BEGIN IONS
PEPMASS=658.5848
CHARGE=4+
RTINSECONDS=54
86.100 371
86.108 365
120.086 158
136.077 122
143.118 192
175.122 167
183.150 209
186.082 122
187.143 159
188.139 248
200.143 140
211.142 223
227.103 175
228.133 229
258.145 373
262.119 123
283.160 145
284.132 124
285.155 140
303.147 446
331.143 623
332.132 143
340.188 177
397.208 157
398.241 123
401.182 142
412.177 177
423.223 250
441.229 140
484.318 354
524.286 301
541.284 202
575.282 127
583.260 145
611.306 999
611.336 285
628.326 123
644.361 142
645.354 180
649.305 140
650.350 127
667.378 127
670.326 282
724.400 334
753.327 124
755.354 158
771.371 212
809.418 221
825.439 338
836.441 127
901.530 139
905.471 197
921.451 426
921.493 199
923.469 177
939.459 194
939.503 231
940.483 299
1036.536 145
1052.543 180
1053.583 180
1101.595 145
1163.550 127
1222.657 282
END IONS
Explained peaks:
ion	m/z
y5	611.306
b2	331.143
a2	303.147
y7	825.439
y6	724.400
y4	524.286
y11	1222.657
b5	670.326
y8	939.503
y15-NH3++	809.418
b6	771.371
b4	541.284
y8-H2O	921.493
a1	143.118
int. PIE	340.188
y1	175.122
int. NIG	285.155
int. NIGL	398.241
Rank 1: [+57.0215]-IC[+57.0215]PIETPEGQNIGLINTLSTFTR
How sure: toss-up
Runners-up: [+57.0215]-IC[+57.0215]PIETPEGQNIGLLNTLSTFTR (toss-up)
Mass alone cannot separate the I and L versions.

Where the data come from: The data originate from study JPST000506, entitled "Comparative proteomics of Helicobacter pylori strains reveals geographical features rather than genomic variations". Recorded for this sample: organism: Helicobacter pylori. Proteins were proteolysed with trypsin.